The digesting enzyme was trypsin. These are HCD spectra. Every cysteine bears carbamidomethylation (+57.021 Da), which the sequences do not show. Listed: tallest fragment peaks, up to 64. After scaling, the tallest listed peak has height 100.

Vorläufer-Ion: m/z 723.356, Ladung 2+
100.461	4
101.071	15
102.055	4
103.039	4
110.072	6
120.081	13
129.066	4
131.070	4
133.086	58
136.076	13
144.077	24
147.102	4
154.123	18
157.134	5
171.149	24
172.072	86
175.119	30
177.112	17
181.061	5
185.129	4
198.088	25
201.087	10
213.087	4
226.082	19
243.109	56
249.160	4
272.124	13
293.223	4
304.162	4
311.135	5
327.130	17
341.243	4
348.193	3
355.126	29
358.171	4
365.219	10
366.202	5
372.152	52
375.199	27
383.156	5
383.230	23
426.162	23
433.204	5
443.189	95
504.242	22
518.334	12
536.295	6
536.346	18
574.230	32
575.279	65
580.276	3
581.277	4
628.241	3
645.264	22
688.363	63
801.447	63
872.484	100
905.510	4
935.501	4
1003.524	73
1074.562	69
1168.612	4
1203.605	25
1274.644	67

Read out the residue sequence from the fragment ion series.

Charge 2+ and m/z 723.356 put the neutral mass of the precursor at 1444.697 Da.

y fragments, read from the C-terminus, starting with one water and one proton (19.018):
y1 175.119: +156.101 = R
y2 304.162: +129.043 = E
y3 375.199: +71.037 = A
y4 504.242: +129.043 = E
y5 575.279: +71.037 = A
y6 688.363: +113.084 = L/I
y7 801.447: +113.084 = L/I
y8 872.484: +71.037 = A
y9 1003.524: +131.040 = M
y10 1074.562: +71.038 = A
y11 1203.605: +129.043 = E
y12 1274.644: +71.039 = A
Gap between the last y ion and the whole peptide (MH+): 171.06 = possibly G + N

b series (read from the N-terminus; start 1.007, a proton):
b ion 172.072: +171.065 = possibly G + N
b ion 243.109: +71.037 = A
b ion 372.152: +129.043 = E
b ion 443.189: +71.037 = A
b ion 574.230: +131.041 = M
b ion 645.264: +71.034 = A

Reading, N- to C-terminus: [171.065]AEAMALLAEAER (unresolved stretches are given as masses). Leu and Ile weigh the same, so both are written L.

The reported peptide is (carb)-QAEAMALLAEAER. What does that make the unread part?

171.065: (carb)-Q, 171.064 by calculation
Peptide mass: 1444.698 Da (calculated).

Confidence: good, 90%
Ion assignments: {"y8": 872.484, "b4": 443.189, "b1": 172.072, "y9": 1003.524, "y10": 1074.562, "y12": 1274.644, "y5": 575.279, "y7": 801.447, "y6": 688.363, "b2": 243.109, "b3": 372.152, "b5": 574.230, "y1": 175.119, "b3-NH3": 355.126, "y3": 375.199, "y11": 1203.605, "a1": 144.077, "b4-NH3": 426.162, "b6": 645.264, "y4": 504.242, "b2-NH3": 226.082, "immonium Q": 101.071, "internal AEA": 272.124, "internal AE": 201.087, "internal AL-CO": 157.134, "immonium E": 102.055, "internal AL": 185.129, "y3-NH3": 358.171, "y2": 304.162, "b6-NH3": 628.241}